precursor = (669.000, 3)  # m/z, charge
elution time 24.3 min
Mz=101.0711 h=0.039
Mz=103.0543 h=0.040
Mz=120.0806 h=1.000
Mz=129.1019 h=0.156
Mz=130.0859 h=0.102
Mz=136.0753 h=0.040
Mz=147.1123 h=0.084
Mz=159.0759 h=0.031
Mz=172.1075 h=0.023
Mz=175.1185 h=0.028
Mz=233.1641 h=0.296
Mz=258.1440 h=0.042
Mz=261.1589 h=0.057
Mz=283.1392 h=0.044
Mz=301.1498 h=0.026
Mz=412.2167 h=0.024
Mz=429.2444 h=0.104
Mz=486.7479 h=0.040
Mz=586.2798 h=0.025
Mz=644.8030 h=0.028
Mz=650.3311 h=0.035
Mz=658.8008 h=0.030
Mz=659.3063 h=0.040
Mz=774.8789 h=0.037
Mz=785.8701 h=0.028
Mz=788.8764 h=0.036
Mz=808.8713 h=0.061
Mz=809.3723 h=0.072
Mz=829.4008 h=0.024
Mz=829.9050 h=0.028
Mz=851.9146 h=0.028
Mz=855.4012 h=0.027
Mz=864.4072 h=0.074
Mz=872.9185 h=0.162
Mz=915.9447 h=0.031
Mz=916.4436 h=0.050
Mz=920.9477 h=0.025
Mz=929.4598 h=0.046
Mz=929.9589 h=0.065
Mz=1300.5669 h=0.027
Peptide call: FLSAATDRNRWEEPGQK (highly likely)
Chemical formula: C87H133N27O28; Calculated monoisotopic mass: 2003.9813 Da; Explained intensity: 78%; Backbone bonds with an ion: 6 of 16; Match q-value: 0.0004; Source protein: Complement C3 (C3, A0A9L0RG95); Taxon: Equus caballus; Residues whose order the peaks leave open: A4-D7, R8-E13, P14-Q16
Explained peaks:
Q immonium 101.0711
F immonium 120.0806
y1-H2O 129.1019
y1-NH3 130.0859
y1 147.1123
internal SA 159.0759
a2 233.1641
y2-NH3 258.1440
b2 261.1589
internal PGQ 283.1392
y4-NH3 412.2167
y4 429.2444
y10^2+ 650.3311
b13^2+ 788.8764
y14^2+ 829.4008
y14^2+ 13C 829.9050
y7-H2O 855.4012
y15-NH3^2+ 864.4072
y15^2+ 872.9185
y16^2+ 929.4598
y16^2+ 13C 929.9589

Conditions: Taxonomy: Equus caballus. Experimental condition: material: synovial fluid; extract: ProteoMiner depleted. The digestion used trypsin. Source instrument: Q Exactive.